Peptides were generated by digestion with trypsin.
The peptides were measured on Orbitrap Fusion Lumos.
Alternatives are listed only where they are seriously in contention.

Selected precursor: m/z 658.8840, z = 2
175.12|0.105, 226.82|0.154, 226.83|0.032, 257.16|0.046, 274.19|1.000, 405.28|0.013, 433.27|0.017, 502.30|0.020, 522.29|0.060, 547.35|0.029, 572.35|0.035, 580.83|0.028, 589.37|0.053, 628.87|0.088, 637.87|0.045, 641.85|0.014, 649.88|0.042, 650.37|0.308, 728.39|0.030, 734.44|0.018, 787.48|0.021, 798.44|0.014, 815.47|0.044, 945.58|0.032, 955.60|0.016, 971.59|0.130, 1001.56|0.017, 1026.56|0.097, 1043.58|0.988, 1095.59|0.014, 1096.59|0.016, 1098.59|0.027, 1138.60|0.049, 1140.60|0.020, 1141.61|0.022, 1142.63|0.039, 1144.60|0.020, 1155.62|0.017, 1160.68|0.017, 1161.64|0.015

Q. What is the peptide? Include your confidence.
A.
1. (+304.21)-QRPELDVR (confidence 0.90)

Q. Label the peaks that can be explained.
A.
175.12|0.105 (y1+), 226.82|0.154 (unassigned), 226.83|0.032 (unassigned), 257.16|0.046 (y2-NH3+), 274.19|1.000 (y2+), 405.28|0.013 (a1+), 433.27|0.017 (b1+), 502.30|0.020 (y4+), 522.29|0.060 (b6++), 547.35|0.029 (unassigned), 572.35|0.035 (b2-NH3+), 580.83|0.028 (unassigned), 589.37|0.053 (b2+), 628.87|0.088 (unassigned), 637.87|0.045 (unassigned), 641.85|0.014 (unassigned), 649.88|0.042 (precursor-H2O++), 650.37|0.308 (precursor-NH3++), 728.39|0.030 (y6+), 734.44|0.018 (unassigned), 787.48|0.021 (a4+), 798.44|0.014 (b4-NH3+), 815.47|0.044 (b4+), 945.58|0.032 (unassigned), 955.60|0.016 (unassigned), 971.59|0.130 (unassigned), 1001.56|0.017 (unassigned), 1026.56|0.097 (b6-NH3+), 1043.58|0.988 (b6+), 1095.59|0.014 (unassigned), 1096.59|0.016 (unassigned), 1098.59|0.027 (unassigned), 1138.60|0.049 (unassigned), 1140.60|0.020 (unassigned), 1141.61|0.022 (unassigned), 1142.63|0.039 (b7+), 1144.60|0.020 (unassigned), 1155.62|0.017 (unassigned), 1160.68|0.017 (unassigned), 1161.64|0.015 (unassigned)

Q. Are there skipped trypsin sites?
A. No site was missed.

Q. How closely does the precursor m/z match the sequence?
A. Calculated m/z: 658.8839; error: +0.1 ppm.

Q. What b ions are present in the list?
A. b1, b2, b4, b6 and b7.

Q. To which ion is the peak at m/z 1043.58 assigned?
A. Peak at m/z 1043.58, assigned b6+: the first 6 residues (QRPELD), charge 1+.